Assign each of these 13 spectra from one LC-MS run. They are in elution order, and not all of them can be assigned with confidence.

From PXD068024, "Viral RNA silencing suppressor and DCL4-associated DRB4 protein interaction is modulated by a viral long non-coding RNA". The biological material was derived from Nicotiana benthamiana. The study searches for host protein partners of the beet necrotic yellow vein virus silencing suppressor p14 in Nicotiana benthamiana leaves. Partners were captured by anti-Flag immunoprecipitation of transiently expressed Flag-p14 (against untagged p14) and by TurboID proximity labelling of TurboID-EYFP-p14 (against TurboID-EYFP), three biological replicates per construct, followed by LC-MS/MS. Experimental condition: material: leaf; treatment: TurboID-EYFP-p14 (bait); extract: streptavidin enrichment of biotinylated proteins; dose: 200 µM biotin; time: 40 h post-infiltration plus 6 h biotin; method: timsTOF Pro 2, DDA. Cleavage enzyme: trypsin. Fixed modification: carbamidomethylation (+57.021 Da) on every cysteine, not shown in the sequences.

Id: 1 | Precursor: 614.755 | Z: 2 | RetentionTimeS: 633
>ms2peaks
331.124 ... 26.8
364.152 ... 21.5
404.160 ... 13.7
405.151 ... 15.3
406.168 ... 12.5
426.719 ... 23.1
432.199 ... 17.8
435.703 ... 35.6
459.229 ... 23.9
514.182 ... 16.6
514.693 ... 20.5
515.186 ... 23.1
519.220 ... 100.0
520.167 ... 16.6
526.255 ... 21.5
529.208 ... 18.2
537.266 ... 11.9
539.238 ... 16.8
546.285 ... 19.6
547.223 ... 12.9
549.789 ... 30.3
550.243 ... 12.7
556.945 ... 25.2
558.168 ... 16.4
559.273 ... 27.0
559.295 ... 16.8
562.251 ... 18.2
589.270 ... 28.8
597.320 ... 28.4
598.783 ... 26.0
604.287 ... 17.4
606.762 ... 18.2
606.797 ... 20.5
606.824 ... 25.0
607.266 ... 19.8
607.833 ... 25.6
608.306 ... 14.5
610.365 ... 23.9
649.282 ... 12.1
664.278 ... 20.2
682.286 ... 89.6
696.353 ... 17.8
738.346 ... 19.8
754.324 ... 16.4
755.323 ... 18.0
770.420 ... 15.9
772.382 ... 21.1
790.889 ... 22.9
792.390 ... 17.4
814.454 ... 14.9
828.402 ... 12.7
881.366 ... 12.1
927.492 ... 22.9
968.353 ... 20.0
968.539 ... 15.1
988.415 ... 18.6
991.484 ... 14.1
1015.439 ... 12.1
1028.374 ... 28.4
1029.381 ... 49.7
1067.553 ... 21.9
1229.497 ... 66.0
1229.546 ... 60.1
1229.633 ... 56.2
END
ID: SIDCAYPCDK
Probability correct: 0.40
Neutral mass: 1227.495 Da
Annotated peaks: {"y3-H2O": 404.160, "y3-NH3": 405.151, "y8++": 514.693, "y4": 519.220, "b5-H2O": 529.208, "b5": 547.223, "y5-H2O": 664.278, "y5": 682.286, "y8": 1028.374}

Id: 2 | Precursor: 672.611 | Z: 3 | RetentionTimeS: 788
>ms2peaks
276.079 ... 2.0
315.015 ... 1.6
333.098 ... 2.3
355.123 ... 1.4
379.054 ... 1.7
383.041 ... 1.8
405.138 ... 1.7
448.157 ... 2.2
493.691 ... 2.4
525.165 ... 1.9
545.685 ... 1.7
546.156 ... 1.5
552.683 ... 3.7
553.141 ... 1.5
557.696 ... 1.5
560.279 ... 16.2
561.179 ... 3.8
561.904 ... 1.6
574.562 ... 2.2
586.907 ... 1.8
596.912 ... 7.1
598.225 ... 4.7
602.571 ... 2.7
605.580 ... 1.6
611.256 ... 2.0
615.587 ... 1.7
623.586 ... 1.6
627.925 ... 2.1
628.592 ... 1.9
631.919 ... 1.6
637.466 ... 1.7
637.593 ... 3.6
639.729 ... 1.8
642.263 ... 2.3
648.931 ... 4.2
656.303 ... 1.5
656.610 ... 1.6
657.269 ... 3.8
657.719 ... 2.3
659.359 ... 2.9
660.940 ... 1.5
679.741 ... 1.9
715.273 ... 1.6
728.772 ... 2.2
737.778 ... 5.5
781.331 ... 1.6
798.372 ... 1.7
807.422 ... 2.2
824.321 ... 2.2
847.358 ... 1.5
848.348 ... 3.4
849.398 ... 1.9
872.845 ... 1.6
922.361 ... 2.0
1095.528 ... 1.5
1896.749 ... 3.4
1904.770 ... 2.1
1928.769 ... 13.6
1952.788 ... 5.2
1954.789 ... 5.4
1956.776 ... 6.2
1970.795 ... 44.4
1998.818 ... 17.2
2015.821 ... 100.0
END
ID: unassigned
Neutral mass: 2014.811 Da

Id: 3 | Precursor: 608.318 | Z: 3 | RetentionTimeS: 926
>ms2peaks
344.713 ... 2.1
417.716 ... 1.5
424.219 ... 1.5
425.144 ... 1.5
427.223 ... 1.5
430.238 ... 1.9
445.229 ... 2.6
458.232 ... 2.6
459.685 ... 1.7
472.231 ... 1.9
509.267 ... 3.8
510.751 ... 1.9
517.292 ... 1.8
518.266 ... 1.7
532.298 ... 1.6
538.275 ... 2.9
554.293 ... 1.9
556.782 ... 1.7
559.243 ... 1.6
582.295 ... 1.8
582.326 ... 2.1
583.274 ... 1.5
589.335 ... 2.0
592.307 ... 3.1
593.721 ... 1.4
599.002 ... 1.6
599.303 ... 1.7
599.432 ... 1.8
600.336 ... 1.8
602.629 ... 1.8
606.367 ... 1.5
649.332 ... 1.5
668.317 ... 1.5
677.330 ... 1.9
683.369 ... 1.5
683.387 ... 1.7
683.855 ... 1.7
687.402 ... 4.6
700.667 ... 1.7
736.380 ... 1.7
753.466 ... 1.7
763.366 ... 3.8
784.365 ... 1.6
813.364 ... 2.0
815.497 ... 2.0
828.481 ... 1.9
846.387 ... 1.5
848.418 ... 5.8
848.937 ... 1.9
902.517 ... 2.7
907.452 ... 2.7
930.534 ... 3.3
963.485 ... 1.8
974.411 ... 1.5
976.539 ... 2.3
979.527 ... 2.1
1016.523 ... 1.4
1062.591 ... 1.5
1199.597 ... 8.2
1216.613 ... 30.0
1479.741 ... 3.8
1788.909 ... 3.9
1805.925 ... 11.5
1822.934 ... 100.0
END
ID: KDVDAAYMNKVELQAK
Probability correct: 0.70
Neutral mass: 1821.932 Da
Annotated peaks: {"b4": 458.232, "b6-H2O": 582.295, "b6-NH3": 583.274, "y12++": 683.369, "y6": 687.402, "b7": 763.366, "y7": 815.497}

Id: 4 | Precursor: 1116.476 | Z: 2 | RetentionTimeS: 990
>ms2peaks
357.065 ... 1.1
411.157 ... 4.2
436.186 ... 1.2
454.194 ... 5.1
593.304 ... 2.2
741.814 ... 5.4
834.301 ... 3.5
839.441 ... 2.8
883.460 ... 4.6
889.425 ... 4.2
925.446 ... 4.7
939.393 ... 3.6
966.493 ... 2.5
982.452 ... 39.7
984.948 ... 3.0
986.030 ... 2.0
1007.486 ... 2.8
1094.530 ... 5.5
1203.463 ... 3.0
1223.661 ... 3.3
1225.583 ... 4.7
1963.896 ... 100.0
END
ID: no peptide assigned
Neutral mass: 2230.937 Da

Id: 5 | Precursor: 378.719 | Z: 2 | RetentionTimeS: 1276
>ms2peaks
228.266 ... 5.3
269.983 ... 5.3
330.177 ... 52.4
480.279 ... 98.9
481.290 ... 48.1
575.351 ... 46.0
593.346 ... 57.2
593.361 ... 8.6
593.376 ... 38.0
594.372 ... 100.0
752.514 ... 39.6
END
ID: GGRIPEK
Probability correct: 0.30
Neutral mass: 755.423 Da
Annotated peaks: {"b5": 481.290}

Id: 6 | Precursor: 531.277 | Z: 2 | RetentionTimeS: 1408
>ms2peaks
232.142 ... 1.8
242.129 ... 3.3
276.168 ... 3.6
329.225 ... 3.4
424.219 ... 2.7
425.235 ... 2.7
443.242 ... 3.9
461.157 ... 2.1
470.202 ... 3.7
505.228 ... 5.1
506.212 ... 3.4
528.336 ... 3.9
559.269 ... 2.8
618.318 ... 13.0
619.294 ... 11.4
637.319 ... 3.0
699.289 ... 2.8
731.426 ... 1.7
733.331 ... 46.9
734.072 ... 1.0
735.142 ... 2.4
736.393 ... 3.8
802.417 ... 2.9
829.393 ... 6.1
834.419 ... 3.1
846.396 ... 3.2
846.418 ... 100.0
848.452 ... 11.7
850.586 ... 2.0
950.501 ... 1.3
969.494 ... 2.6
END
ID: unassigned
Neutral mass: 1060.539 Da

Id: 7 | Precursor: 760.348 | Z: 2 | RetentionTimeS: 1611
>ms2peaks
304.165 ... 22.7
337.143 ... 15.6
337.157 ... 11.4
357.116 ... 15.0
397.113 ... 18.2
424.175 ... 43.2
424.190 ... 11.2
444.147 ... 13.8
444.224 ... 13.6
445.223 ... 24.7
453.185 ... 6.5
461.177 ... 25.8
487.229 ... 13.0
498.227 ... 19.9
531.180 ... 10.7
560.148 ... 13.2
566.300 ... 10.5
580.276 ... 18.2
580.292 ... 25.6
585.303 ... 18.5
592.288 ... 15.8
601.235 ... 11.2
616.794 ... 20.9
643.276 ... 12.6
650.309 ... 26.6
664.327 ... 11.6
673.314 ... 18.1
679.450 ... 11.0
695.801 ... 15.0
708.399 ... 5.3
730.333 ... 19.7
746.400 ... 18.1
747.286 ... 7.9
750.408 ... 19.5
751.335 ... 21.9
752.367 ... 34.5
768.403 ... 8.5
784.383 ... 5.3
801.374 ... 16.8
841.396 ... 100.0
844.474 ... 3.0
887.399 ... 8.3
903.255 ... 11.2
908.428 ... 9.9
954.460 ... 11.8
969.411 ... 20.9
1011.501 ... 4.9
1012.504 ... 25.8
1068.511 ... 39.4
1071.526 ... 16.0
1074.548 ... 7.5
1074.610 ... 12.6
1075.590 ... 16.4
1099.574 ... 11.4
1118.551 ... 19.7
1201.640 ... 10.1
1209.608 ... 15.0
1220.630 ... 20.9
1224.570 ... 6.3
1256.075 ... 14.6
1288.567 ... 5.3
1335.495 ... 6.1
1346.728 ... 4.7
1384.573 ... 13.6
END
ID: no peptide assigned
Neutral mass: 1518.681 Da

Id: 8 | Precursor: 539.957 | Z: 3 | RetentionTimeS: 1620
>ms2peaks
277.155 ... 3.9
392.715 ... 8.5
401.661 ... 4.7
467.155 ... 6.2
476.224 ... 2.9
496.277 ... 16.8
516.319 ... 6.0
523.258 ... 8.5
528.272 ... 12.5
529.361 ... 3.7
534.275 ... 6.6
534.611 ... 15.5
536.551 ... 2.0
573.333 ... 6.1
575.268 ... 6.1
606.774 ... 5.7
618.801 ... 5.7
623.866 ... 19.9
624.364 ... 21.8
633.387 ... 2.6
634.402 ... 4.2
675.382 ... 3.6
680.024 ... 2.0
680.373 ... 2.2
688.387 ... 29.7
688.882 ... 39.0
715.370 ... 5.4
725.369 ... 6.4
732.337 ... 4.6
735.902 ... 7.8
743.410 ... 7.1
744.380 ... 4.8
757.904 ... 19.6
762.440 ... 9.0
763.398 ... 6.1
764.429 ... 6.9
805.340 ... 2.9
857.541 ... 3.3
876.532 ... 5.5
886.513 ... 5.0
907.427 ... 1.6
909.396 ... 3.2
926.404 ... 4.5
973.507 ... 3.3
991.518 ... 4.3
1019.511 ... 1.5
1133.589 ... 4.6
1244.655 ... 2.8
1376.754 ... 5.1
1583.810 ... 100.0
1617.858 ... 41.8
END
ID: NQETNRLEYLIPK
Probability correct: 0.85
Elemental formula: C71H116N20O23
Calculated monoisotopic mass: 1616.8522 Da
Share of listed intensity explained: 29%
Neutral mass: 1616.849 Da
Annotated peaks: {"y8++": 516.319, "parent-NH3+++": 534.275, "y9++": 573.333, "y10++": 623.866, "y10++ isotope": 624.364, "y5": 633.387, "y11++": 688.387, "y12-H2O++": 743.410, "y6": 762.440, "parent": 1617.858}

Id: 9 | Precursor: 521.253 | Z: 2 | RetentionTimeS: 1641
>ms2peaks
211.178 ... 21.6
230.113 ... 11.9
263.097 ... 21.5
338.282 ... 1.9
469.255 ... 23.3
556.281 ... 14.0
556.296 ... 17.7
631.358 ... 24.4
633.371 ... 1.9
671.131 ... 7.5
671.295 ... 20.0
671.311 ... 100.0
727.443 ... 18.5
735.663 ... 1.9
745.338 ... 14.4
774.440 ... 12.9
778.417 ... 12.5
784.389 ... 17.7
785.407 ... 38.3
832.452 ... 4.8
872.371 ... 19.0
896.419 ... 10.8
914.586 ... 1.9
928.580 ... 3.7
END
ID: EQIDSFFR
Probability correct: 0.80
Neutral mass: 1040.491 Da
Annotated peaks: {"a2": 230.113, "y3": 469.255, "y4": 556.281, "y5": 671.311, "y6": 784.389}

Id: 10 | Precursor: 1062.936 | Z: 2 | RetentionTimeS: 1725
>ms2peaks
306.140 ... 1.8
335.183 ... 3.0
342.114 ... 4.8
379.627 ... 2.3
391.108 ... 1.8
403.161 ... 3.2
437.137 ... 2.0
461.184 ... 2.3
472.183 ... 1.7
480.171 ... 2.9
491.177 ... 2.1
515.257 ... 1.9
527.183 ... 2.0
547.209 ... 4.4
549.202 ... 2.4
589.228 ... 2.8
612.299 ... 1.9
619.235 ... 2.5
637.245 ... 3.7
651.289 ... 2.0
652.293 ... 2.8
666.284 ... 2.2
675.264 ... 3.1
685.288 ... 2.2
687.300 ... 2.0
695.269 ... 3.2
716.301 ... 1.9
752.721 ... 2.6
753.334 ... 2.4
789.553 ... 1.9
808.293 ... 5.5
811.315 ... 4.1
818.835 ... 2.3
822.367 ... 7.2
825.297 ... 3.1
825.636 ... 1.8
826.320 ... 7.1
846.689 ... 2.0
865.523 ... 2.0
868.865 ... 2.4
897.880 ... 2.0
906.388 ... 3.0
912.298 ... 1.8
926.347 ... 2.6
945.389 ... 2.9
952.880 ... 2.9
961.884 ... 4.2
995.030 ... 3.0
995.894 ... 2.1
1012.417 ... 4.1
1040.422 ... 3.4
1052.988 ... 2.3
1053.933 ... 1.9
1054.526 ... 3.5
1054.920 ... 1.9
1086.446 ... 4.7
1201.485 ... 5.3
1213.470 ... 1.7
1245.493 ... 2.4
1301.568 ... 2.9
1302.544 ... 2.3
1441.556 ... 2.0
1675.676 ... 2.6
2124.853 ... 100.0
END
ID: not identified
Neutral mass: 2123.857 Da

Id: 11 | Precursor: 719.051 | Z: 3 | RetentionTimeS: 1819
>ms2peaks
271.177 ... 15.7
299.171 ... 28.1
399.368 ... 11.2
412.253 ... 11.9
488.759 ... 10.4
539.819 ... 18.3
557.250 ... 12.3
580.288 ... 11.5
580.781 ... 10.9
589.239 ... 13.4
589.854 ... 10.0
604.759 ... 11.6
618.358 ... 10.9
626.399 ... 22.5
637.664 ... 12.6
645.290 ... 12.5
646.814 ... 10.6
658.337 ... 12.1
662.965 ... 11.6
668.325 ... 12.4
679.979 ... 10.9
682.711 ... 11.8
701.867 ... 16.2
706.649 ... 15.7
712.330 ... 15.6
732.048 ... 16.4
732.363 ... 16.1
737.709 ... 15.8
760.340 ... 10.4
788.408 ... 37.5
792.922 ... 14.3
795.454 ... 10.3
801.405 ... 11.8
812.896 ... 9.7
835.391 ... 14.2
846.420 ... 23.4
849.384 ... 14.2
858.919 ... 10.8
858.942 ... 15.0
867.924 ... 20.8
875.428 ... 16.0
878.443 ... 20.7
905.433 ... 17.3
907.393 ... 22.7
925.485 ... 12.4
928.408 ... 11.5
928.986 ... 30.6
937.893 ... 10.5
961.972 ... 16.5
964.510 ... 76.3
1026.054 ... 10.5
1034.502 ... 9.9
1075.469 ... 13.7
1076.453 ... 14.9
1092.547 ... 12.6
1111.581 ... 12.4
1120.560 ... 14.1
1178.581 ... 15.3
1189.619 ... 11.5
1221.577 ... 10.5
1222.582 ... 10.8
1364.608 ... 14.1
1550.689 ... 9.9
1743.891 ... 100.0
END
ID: no peptide assigned
Neutral mass: 2154.131 Da

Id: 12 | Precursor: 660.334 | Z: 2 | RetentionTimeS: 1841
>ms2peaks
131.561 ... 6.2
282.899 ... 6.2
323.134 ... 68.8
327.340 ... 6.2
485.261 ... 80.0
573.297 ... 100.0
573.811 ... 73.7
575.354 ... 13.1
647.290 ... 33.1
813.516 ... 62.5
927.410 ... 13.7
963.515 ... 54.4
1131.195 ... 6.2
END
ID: no reliable match
Neutral mass: 1318.653 Da

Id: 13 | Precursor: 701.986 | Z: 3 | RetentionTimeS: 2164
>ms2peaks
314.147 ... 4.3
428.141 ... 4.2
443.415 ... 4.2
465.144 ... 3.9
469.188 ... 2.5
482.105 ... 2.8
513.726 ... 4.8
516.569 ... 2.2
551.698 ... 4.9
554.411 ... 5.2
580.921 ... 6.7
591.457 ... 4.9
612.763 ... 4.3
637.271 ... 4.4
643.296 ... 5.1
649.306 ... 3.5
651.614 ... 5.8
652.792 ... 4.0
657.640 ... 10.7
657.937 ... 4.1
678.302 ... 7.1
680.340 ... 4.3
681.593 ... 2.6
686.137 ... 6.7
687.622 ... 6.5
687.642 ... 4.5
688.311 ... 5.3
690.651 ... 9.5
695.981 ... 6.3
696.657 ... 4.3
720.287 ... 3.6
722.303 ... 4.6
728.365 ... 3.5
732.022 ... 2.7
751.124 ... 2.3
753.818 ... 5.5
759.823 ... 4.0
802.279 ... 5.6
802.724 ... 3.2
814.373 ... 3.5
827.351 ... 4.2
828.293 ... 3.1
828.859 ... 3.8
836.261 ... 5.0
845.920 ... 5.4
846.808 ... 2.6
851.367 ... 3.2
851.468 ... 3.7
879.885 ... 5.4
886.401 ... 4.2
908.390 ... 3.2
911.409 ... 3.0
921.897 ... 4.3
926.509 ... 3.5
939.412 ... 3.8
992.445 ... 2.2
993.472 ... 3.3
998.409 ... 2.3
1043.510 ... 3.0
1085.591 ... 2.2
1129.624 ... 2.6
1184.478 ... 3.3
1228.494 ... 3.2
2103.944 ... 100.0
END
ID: no reliable match
Neutral mass: 2102.936 Da